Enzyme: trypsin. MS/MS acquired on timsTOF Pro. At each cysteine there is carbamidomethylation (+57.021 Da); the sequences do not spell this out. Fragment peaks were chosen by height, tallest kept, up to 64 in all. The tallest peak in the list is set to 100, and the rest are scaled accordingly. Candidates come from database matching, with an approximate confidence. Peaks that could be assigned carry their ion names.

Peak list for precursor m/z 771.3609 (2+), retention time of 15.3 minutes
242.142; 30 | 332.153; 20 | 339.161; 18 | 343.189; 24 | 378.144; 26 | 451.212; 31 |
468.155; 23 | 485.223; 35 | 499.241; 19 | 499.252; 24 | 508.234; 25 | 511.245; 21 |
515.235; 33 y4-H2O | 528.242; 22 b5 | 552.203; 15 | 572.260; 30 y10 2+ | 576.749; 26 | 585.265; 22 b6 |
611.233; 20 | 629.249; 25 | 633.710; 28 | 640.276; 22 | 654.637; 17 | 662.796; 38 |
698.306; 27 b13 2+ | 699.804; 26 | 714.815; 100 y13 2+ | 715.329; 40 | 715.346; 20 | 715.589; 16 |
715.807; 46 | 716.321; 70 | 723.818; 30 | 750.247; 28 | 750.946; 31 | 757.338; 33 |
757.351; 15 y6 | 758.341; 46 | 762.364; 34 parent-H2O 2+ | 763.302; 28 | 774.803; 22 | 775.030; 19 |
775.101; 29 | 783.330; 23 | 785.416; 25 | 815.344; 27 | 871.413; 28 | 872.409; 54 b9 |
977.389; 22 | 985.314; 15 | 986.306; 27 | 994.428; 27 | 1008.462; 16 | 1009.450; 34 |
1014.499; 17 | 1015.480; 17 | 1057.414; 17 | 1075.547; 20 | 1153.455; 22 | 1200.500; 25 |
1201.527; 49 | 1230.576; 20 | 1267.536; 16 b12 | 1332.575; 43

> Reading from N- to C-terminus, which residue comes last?
The residue is lysine (K).

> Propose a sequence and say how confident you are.
LPMGEGSISHEEQK
Estimated confidence: confident, 98%

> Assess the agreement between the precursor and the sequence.
Theoretical m/z 771.3669; mass error -7.7 ppm.

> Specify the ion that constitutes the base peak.
m/z 714.815 is assigned as y13 2+, that is, the last 13 residues (PMGEGSISHEEQK), charge 2+.

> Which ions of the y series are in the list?
y6, y10 and y13.

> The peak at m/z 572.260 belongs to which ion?
m/z 572.260 = y10 2+; the last 10 residues (EGSISHEEQK), charge 2+.